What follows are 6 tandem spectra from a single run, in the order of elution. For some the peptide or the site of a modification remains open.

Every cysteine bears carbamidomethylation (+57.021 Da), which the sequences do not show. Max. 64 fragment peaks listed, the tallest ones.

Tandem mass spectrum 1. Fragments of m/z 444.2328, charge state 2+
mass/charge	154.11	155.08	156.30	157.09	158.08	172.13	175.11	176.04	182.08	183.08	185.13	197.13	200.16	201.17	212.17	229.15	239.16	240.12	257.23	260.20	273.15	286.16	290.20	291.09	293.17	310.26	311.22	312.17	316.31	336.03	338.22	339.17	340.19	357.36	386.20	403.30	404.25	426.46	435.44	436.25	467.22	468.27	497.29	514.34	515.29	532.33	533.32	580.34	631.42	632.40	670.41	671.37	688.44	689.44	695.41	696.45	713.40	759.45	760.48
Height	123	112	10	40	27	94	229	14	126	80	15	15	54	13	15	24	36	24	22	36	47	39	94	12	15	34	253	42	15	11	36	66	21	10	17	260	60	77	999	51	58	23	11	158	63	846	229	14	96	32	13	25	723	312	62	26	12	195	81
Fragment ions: 175.11 -> y1; 290.20 -> y2; 403.30 -> y3; 532.33 -> y4; 631.42 -> y5; 688.44 -> y6; 759.45 -> y7; 200.16 -> b2; 257.23 -> b3; 713.40 -> b7; 157.09 -> y1-H2O; 273.15 -> y2-NH3; 514.34 -> y4-H2O; 671.37 -> y6-NH3; 182.08 -> b2-H2O; 239.16 -> b3-H2O; 338.22 -> b4-H2O; 339.17 -> b4-NH3; 467.22 -> b5-H2O; 695.41 -> b7-H2O; 172.13 -> a2; 229.15 -> a3; 435.44 -> p-H2O 2+; 404.25 -> y3 isotope; 533.32 -> y4 isotope; 632.40 -> y5 isotope; 689.44 -> y6 isotope; 760.48 -> y7 isotope
Match: QAGVEIDR, 0.99
Precursor mass error: +0.2 ppm
Backbone bonds with an ion: 7 of 7
Order not fixed by the main ion series: none

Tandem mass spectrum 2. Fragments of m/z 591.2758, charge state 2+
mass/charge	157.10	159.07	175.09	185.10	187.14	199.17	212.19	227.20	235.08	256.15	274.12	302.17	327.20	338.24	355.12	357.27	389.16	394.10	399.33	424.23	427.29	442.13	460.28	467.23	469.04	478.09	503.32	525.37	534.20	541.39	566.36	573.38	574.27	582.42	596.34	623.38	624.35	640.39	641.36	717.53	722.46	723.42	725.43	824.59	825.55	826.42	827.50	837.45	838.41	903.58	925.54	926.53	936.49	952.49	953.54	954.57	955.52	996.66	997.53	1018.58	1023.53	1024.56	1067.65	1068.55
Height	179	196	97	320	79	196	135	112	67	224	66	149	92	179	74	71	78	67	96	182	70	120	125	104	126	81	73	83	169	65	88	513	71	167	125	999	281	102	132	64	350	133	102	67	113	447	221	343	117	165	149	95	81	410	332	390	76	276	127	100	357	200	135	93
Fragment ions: 175.09 -> y1; 338.24 -> y2; 467.23 -> y3; 566.36 -> y4; 623.38 -> y5; 722.46 -> y6; 837.45 -> y7; 952.49 -> y8; 1023.53 -> y9; 159.07 -> b2; 460.28 -> b5; 157.10 -> y1-H2O; 503.32 -> y9-H2O 2+; 212.19 -> b3-H2O; 327.20 -> b4-H2O; 442.13 -> b5-H2O; 541.39 -> b6-H2O; 826.42 -> b9-H2O; 582.42 -> p-H2O 2+; 624.35 -> y5 isotope; 723.42 -> y6 isotope; 827.50 -> b9-H2O isotope; 838.41 -> y7 isotope; 1024.56 -> y9 isotope
Match: ASADDVGVEYR, 0.99
Precursor mass error: +0.9 ppm
Backbone bonds with an ion: 9 of 10
Order not fixed by the main ion series: A1-S2

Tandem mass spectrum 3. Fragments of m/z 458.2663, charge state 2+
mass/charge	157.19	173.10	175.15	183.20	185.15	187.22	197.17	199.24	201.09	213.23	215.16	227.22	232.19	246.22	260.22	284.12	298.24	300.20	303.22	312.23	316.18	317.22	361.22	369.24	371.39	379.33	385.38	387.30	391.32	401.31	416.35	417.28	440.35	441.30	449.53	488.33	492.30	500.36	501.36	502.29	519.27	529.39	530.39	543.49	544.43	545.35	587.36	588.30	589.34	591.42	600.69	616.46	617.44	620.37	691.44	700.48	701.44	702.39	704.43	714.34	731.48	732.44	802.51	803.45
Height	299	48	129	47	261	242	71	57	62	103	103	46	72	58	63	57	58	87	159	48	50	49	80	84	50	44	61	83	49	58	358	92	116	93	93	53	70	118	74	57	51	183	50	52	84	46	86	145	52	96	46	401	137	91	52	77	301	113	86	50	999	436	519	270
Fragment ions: 175.15 -> y1; 232.19 -> y2; 303.22 -> y3; 416.35 -> y4; 529.39 -> y5; 616.46 -> y6; 731.48 -> y7; 802.51 -> y8; 185.15 -> b2; 300.20 -> b3; 387.30 -> b4; 500.36 -> b5; 215.16 -> y2-NH3; 369.24 -> b4-H2O; 157.19 -> a2 or y1-H2O; 449.53 -> p-H2O 2+; 417.28 -> y4 isotope; 530.39 -> y5 isotope; 617.44 -> y6 isotope; 732.44 -> y7 isotope; 803.45 -> y8 isotope
Match: LADSLIAGR, 0.50 / IADSLLAGR, 0.50
Leucine and isoleucine cannot be told apart here.

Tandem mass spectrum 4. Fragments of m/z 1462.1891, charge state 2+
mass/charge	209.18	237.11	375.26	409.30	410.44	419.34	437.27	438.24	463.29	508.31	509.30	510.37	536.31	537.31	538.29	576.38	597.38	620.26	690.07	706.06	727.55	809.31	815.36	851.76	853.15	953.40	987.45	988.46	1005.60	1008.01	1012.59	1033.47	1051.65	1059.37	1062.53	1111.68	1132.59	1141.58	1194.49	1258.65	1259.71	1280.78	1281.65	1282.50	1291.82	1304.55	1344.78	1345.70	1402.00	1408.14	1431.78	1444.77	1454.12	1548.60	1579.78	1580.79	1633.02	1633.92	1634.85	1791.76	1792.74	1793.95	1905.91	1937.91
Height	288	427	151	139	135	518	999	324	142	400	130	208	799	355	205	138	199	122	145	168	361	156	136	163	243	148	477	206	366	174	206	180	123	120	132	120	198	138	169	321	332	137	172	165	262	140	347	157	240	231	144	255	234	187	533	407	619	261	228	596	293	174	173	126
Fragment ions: 419.34 -> y3; 727.55 -> y6; 987.45 -> y8; 1579.78 -> y14; 1791.76 -> y16; 1194.49 -> y21 2+; 237.11 -> b2; 437.27 -> b4; 536.31 -> b5; 1132.59 -> b10; 1344.78 -> b12; 1141.58 -> y10-H2O; 209.18 -> a2; 409.30 -> a4; 508.31 -> a5; 438.24 -> b4 isotope; 537.31 -> b5 isotope; 988.46 -> y8 isotope; 1345.70 -> b12 isotope; 1580.79 -> y14 isotope; 1792.74 -> y16 isotope
Match: HVTVVPEQELPDGDFTTAPYPNPEDR, 0.90
Precursor mass error: -1.2 ppm
Backbone bonds with an ion: 8 of 25
Order not fixed by the main ion series: H1-V2, T3-V4, P6-L10, P11-D12, G13-A18, P19-Y20, P21-P23, E24-R26

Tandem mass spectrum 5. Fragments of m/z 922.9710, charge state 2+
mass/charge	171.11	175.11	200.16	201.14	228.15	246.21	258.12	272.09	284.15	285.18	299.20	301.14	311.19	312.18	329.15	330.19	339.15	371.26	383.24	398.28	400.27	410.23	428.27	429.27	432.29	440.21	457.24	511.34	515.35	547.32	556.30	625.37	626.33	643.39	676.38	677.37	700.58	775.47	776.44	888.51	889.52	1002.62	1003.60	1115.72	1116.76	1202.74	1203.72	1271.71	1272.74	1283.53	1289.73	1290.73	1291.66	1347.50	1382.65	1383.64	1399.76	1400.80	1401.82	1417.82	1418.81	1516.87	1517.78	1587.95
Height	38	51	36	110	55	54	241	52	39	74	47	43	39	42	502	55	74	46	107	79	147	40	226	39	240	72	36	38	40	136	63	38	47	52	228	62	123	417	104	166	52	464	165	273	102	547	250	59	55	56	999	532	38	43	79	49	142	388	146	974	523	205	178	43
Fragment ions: 175.11 -> y1; 246.21 -> y2; 432.29 -> y4; 547.32 -> y5; 676.38 -> y6; 775.47 -> y7; 888.51 -> y8; 1002.62 -> y9; 1115.72 -> y10; 1202.74 -> y11; 1289.73 -> y12; 1417.82 -> y13; 1516.87 -> y14; 1587.95 -> y15; 258.12 -> b3; 329.15 -> b4; 428.27 -> b5; 556.30 -> b6; 643.39 -> b7; 228.15 -> y2-H2O; 1271.71 -> y12-H2O; 1399.76 -> y13-H2O; 1400.80 -> y13-NH3; 700.58 -> y13-H2O 2+; 311.19 -> b4-H2O; 312.18 -> b4-NH3; 410.23 -> b5-H2O; 625.37 -> b7-H2O; 626.33 -> b7-NH3; 301.14 -> a4; 400.27 -> a5; 429.27 -> b5 isotope; 677.37 -> y6 isotope; 776.44 -> y7 isotope; 889.52 -> y8 isotope; 1003.60 -> y9 isotope; 1116.76 -> y10 isotope; 1203.72 -> y11 isotope; 1290.73 -> y12 isotope; 1401.82 -> y13-NH3 isotope; 1418.81 -> y13 isotope; 1517.78 -> y14 isotope
Match: GAEAVQSSLNIVEDSVAR, 0.99
Precursor mass error: -0.1 ppm
Backbone bonds with an ion: 14 of 17
Order not fixed by the main ion series: G1-E3, S15-V16

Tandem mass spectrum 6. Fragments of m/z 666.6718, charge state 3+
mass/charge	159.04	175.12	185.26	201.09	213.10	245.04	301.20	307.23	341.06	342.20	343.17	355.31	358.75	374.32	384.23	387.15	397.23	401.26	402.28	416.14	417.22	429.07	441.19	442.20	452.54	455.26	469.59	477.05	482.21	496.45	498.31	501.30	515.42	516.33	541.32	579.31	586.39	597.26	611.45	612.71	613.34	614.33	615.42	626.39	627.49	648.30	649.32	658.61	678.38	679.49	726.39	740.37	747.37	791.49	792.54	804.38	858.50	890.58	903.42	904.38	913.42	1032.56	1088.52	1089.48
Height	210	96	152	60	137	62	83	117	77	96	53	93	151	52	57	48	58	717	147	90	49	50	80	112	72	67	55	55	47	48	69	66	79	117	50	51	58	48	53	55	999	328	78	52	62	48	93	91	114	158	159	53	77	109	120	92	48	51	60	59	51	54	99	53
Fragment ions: 175.12 -> y1; 401.26 -> y3; 201.09 -> y3 2+; 516.33 -> y4; 613.34 -> y5; 307.23 -> y5 2+; 726.39 -> y6; 213.10 -> b2; 342.20 -> b3; 455.26 -> b4; 586.39 -> b5; 384.23 -> y3-NH3; 498.31 -> y4-H2O; 740.37 -> b7-H2O; 903.42 -> b16-H2O 2+; 185.26 -> a2; 159.04 -> immonium W; 402.28 -> y3 isotope; 614.33 -> y5 isotope
Match: IVELMTAVDNWIPDPER, 0.99
Precursor mass error: +0.4 ppm
Backbone bonds with an ion: 9 of 16
Order not fixed by the main ion series: I1-V2, T6-W11, P15-E16

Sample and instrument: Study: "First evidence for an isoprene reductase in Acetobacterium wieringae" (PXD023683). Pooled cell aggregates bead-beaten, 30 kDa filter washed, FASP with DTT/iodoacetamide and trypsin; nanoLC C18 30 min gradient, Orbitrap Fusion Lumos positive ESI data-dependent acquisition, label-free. Sample details: organism: enrichment culture (Acetobacterium wieringae and Comamonas sp.); material: cells; medium: H2/bicarbonate minimal medium; treatment: isoprene; time: 10 days. enzyme=trypsin. The measurements used Orbitrap Fusion Lumos as the mass spectrometer and HCD for fragmentation. The fragment scans are low resolution (about ±0.5 m/z).